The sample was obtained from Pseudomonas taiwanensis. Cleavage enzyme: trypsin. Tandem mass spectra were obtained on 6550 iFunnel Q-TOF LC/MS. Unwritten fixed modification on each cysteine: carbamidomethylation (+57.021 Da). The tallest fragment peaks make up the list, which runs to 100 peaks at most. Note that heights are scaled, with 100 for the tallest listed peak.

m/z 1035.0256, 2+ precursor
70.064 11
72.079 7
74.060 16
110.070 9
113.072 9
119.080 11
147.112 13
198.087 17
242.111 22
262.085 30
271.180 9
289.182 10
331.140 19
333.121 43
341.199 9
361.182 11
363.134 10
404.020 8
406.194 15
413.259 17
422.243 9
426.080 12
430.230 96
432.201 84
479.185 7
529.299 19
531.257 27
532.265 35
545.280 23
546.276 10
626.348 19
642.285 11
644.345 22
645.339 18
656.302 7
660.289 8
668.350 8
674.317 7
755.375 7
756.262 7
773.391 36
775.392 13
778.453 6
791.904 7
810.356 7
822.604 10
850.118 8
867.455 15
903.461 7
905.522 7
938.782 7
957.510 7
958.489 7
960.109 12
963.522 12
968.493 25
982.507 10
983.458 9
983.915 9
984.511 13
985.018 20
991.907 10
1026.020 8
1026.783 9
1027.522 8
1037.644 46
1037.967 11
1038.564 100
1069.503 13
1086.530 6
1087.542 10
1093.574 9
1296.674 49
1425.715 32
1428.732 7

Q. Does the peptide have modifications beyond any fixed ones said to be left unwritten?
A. The answer is no.

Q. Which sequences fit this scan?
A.
#1 TCAVVIEPIQGESGVVPADK, probability 0.99

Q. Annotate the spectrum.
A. 147.112 y1 | 430.230 y4 | 529.299 y5 | 958.489 y10 | 1086.530 y11 | 1296.674 y13 | 1425.715 y14 | 984.511 y19++ | 262.085 b2 | 333.121 b3 | 531.257 b5 | 644.345 b6 | 773.391 b7 | 668.350 y7-NH3 | 1069.503 y11-NH3 | 755.375 b7-H2O | 1093.574 b10-H2O | 74.060 a1 | 1026.020 precursor-H2O++ | 70.064 imm P | 72.079 imm V | 985.018 y19++ M+1

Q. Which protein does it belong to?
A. Acetylornithine aminotransferase (argD, A0A7L9GFF2), residues 187 to 206.

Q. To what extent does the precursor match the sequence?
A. Theoretical m/z = 1035.0328, thus error = -7.0 ppm.